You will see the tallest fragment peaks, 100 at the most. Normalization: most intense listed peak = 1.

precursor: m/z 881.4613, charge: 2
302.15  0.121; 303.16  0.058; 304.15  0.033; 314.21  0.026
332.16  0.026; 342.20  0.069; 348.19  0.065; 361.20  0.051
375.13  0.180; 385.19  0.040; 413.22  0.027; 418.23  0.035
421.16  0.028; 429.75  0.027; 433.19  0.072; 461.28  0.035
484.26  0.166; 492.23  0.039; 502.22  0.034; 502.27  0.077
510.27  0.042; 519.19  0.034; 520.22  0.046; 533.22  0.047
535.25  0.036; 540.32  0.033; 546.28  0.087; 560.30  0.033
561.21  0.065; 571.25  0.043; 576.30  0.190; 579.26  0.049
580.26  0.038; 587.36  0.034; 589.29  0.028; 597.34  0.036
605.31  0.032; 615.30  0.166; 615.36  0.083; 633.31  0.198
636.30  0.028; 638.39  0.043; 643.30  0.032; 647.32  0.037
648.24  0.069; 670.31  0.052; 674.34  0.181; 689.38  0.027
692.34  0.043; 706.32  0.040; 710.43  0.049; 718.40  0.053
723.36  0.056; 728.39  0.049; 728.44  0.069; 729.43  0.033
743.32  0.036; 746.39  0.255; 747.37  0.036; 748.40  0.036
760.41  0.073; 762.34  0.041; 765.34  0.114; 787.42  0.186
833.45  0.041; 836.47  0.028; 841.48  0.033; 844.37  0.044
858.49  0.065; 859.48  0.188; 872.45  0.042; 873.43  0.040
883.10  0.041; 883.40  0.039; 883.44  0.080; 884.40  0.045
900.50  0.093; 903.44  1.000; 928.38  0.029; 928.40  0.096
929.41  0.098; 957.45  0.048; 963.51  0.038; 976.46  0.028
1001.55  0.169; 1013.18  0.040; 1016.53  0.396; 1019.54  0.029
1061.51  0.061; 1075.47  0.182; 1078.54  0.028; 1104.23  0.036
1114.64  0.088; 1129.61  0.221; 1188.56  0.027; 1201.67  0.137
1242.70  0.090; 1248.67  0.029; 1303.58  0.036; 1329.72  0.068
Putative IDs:
#1 MAVMSLLLPTVNEESK: 0.90
Chemical formula: C76H132N18O25S2
Calculated monoisotopic mass: 1760.9052 Da
Precursor mass error: +1.6 ppm
Explained intensity: 39%
Neutral mass: 1760.908 Da
Order taken from the database: M1-V3, P9-N12, E13-K16
Ion assignments:
- 302.15: b3+
- 314.21: internal-SLL
- 332.16: internal-MSL
- 433.19: b4+
- 492.23: y4+
- 502.22: b5-H2O+
- 520.22: b5+
- 605.31: a6+
- 615.30: b6-H2O+
- 633.31: b6+
- 718.40: a7+
- 728.39: b7-H2O+
- 746.39: b7+
- 859.48: b8+
- 872.45: parent-H2O++
- 903.44: y8+
- 1016.53: y9+
- 1129.61: y10+
- 1242.70: y11+
- 1329.72: y12+
Apparently also in the isolation window: C[Carbamidomethyl]VDWSLTLLQQGWR (2+), giving y2+ 361.20, b3+ 375.13, y4+ 546.28, b4+ 561.21, b5+ 648.24, y5+ 674.34, y6+ 787.42, y7+ 900.50, y8+ 1001.55, y9+ 1114.64, y10+ 1201.67

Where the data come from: Organism of origin: Adineta vaga. Recorded for this sample: material: whole animal soluble protein extract. The protease used was trypsin. Measured on timsTOF Pro.